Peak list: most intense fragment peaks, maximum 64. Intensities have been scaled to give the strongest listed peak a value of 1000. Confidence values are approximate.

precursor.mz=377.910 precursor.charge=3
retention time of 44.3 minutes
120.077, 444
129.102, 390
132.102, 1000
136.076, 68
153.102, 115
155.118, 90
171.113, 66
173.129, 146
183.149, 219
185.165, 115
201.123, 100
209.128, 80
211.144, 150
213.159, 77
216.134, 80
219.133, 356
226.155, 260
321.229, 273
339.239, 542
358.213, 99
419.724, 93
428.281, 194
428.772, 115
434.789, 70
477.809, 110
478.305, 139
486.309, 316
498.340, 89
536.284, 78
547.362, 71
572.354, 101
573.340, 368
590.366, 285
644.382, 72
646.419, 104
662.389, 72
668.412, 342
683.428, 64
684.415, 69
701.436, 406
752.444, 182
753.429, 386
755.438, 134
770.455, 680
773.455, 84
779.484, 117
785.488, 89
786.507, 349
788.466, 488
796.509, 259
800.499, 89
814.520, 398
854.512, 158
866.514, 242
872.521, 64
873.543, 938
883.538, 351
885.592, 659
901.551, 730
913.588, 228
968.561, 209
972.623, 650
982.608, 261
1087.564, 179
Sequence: KPIFSKIVSL
Match confidence: secure
Molecular formula: C55H94N12O13
Calculated mass: 1130.7063 Da
Protein's organism: Homo sapiens
Order not fixed by the main ion series: K1-P2
Peak annotations: 132.102 [y1], 201.123 [y2-H2O], 209.128 [b2-NH3], 219.133 [y2], 226.155 [b2], 321.229 [b3-H2O], 339.239 [b3], 358.213 [internal-PIF], 486.309 [b4], 573.340 [b5], 646.419 [y6], 683.428 [b6-H2O], 684.415 [b6-NH3], 701.436 [b6], 796.509 [b7-H2O], 814.520 [b7], 885.592 [a8], 913.588 [b8], 982.608 [b9-H2O]

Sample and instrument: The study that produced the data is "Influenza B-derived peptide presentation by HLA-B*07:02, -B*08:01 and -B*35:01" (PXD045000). Material from Homo sapiens was analysed. Conditions of this sample: strain: C1R.B*07:02; material: B-lymphoblastoid cells; genotype: transfected with HLA-B*07:02; treatment: uninfected; extract: HLA class I peptides immunopurified with W6/32 antibody; fraction: pool 7. Protease treatment was omitted before the peptides were measured. The instrument used was Q Exactive.